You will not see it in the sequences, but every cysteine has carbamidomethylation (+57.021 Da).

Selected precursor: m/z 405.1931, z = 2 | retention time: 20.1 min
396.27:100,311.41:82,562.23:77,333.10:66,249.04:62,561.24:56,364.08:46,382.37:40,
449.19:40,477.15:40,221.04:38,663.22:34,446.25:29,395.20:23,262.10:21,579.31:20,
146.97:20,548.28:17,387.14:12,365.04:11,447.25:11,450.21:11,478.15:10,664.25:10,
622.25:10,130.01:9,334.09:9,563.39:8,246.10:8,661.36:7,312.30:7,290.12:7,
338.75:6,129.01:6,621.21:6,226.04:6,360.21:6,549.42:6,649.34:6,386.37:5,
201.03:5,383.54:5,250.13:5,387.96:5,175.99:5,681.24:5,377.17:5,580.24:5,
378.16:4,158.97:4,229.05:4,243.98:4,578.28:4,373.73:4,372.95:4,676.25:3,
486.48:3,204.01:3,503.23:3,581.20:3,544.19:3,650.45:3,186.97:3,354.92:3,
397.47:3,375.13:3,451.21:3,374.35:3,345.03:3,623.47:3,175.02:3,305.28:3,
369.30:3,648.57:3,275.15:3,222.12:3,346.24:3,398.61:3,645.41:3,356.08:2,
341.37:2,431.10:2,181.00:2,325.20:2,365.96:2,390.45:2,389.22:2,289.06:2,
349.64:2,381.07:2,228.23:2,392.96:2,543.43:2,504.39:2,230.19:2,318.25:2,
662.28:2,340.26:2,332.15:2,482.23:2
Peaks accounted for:
146.97,y1 +K
262.10,y2 +D
333.10,y3 +A
446.25,y4 +I
561.24,y5 +D
249.04,b2 +(pyro)-QH
364.08,b3 +D
477.15,b4 +I
548.28,b5 +A
663.22,b6 +D
129.01,y1-H2O
130.01,y1-NH3
544.19,y5-NH3
681.24,y6-NH3
221.04,a2
396.27,precursor-H2O++
365.04,b3 isotope
447.25,y4 isotope
478.15,b4 isotope
549.42,b5 isotope
664.25,b6 isotope
Candidate: (pyro)-QHDIADK
ID confidence: 0.99
Calculated monoisotopic mass: 808.3715 Da; Bond coverage: 5 of 6; Protein: Purine nucleoside phosphorylase DeoD-type (deoD, A0A7V9Z7B6); Location: 9-15; Taxon: Thermaerobacillus caldiproteolyticus; Neutral mass: 808.372 Da; Order taken from the database: Q1-H2

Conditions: Organism of origin: Thermaerobacillus caldiproteolyticus. Sample details: strain: 1A02591; material: culture supernatant (secretome); medium: casein medium (0.3% casein, 0.2% yeast extract, artificial seawater, pH 7.5); time: 12 h growth at 55°C; extract: TCA/acetone precipitated proteins, trypsin digest; genome: JAEILW000000000. Cleavage enzyme: trypsin. MS instrument: LTQ Orbitrap Elite | fragmentation: CID. Low-resolution MS/MS; allow 0.5 m/z on fragment masses.